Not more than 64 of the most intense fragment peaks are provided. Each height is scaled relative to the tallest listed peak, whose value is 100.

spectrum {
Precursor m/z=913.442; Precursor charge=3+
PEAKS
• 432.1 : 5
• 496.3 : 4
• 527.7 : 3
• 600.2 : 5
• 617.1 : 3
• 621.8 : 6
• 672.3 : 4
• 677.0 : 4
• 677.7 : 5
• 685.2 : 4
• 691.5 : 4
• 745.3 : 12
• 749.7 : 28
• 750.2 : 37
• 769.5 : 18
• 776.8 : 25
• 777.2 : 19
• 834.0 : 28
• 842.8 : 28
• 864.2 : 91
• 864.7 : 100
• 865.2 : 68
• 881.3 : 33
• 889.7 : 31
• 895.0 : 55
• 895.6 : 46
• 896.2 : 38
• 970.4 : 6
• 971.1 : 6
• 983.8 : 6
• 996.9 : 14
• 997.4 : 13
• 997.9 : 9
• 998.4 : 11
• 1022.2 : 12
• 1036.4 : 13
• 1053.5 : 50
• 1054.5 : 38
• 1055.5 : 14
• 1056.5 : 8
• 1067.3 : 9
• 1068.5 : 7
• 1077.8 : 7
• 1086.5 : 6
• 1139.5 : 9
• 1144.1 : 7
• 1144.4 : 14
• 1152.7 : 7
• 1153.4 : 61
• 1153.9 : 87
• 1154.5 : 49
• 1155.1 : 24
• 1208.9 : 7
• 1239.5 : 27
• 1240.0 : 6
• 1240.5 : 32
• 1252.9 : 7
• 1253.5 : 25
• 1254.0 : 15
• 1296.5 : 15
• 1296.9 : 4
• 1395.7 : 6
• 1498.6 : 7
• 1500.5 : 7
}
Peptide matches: {"TMAQPTDPKDQEGVSVWSYEDLIK selected as M+1": 0.95}
Mods: none
Monoisotopic mass: 2736.2953 Da
Backbone bonds with an ion: 9 of 23
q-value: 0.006
Species: Saccharomyces cerevisiae
Order not shown by the fragments: T1-M2, A3-Q4, P5-D7, P8-E12, G13-V14, W17-Y19, E20-I23
What each peak is:
y20++ 1153.9
y8 1053.5
b14++ 750.2
b16++ 842.8
b16-H2O++ 834.0
y10 or b22++ 1239.5
y22++ 1253.5
y20+++ 769.5
b23++ 1296.5
y17++ 996.9
y8-NH3 1036.4
b7 745.3
b10-H2O 1067.3
y9 1152.7
b14 1498.6
y12 1395.7
b4 432.1
y5 617.1

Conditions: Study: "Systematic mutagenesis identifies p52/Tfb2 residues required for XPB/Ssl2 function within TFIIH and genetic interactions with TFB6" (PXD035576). The sample analysed here came from Saccharomyces cerevisiae. Sample conditions: material: Rad3-protein A immunoprecipitate (TFIIH) from whole-cell extract; medium: CSM minus leucine; extract: IgG pull-down, TEV elution, trypsin digest. The proteins underwent trypsin digestion. What were the spectra measured on? Orbitrap Eclipse. Fragment m/z values are accurate only to about 0.5.